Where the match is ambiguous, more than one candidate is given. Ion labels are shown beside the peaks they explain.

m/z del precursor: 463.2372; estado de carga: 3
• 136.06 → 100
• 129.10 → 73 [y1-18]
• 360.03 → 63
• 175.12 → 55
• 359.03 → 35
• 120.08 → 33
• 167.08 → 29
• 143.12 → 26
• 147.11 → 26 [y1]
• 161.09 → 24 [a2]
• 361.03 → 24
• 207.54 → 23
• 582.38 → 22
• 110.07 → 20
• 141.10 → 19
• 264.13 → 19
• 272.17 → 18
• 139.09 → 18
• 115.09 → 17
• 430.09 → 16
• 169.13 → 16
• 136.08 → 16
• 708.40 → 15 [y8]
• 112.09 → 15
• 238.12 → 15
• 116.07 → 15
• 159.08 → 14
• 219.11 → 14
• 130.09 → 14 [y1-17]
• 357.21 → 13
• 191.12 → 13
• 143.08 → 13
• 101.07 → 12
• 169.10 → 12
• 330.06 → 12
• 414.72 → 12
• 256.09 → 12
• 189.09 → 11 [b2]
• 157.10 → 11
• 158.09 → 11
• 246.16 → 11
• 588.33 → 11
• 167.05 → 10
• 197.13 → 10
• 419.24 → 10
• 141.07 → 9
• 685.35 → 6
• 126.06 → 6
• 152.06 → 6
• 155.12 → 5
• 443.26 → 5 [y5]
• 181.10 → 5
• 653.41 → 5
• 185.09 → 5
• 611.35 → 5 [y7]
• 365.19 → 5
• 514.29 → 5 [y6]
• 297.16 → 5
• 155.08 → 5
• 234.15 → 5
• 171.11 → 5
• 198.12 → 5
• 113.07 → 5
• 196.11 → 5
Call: TSPVKS[+79.9663]PPAGPAAK, 0.75; TS[+79.9663]PVKSPPAGPAAK, 0.10
Protein: polynucleotide adenylyltransferase (NCU00538, Q7SDK6); Location: 1198-1211

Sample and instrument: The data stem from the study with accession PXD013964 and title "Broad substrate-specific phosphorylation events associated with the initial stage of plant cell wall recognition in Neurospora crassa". Sample from Neurospora crassa. The digesting enzyme was trypsin. Acquired on Q Exactive.